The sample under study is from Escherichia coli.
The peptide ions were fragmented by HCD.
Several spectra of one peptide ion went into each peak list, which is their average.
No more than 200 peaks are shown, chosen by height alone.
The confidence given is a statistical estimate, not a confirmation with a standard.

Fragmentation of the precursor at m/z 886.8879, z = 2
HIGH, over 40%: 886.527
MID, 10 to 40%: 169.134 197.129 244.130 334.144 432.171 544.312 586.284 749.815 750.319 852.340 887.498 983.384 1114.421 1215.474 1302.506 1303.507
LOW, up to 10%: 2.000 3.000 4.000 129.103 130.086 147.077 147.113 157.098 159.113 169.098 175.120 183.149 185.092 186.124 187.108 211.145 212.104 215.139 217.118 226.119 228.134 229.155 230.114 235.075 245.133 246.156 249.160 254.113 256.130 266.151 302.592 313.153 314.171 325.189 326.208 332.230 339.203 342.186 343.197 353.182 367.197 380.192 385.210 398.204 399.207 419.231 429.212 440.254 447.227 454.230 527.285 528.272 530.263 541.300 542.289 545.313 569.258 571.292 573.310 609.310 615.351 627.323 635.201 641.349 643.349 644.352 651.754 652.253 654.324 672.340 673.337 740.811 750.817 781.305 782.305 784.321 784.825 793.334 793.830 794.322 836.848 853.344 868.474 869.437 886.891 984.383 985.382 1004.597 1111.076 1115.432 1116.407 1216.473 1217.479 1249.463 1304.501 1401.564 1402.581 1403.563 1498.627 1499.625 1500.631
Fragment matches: 147.113 [y1]; 332.230 [y3]; 544.312 [y5]; 187.108 [b2]; 129.103 [y1-H2O]; 130.086 [y1-NH3]; 527.285 [y5-NH3]; 169.098 [b2-H2O]; 256.130 [b3-H2O]; 353.182 [b4-H2O]; 159.113 [a2]; 886.891 [prec^2+]; 545.313 [y5 iso1]
Likeliest peptide: VSSPVSTMM(+15.99)AC(+119.00)PDGKK 50% / VSSPVSTM(+15.99)MAC(+119.00)PDGKK 40%
Taxon: Escherichia coli